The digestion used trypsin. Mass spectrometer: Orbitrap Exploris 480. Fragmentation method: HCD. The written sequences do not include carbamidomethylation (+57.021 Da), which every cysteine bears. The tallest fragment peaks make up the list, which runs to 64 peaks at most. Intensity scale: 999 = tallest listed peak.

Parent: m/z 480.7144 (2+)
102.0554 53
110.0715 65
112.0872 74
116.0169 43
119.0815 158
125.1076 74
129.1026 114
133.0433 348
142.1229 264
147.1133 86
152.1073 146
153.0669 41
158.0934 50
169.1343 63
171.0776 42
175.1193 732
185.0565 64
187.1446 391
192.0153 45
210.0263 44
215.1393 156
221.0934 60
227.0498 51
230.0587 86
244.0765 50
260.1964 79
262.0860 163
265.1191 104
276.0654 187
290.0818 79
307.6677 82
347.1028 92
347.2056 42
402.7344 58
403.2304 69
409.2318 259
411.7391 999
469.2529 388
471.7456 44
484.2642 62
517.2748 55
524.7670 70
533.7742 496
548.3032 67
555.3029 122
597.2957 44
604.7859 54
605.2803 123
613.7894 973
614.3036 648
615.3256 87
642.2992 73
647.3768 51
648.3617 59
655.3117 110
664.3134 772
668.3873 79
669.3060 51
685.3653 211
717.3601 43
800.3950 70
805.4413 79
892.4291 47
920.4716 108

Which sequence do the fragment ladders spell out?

Precursor neutral mass is 959.414 Da (m/z 480.7144, charge state 2+).

y ladder, read from the C-terminal end, beginning with water plus a proton (19.018):
y1 175.1193: +156.1015 = R
y? 517.2748: +342.1555 = an unresolved gap
y? 685.3653: +168.0905 = a gap that could be A + P
y? 800.3950: +115.0297 = D
From the last y ion up to MH+: 160.03 = C(+57.02)

b ions: N-terminus first, starting mass one proton (1.007):
b2 276.0654: +275.0581 = a gap that could be C(+57.02) + D
b3 347.1028: +71.0374 = A

Joining the ladders at b 347.1028 and y 517.2748: 97.05 = P

Sequence with mass gaps: CDAP<342.1555>R.

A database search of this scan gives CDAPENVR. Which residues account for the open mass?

- ENV: calculated 342.154, observed 342.1555
Peptide mass: 959.413 Da (calculated).

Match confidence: very strong
Peak annotations:
| m/z | ion |
|---|---|
| 175.12 | y1 |
| 517.27 | y4 |
| 307.67 | y5^2 |
| 685.37 | y6 |
| 800.40 | y7 |
| 276.07 | b2 |
| 347.10 | b3 |
| 158.09 | y1-NH3 |
| 597.30 | y5-NH3 |
| 133.04 | a1 |
| 102.06 | immonium E |
| 112.09 | immonium R-NH3 |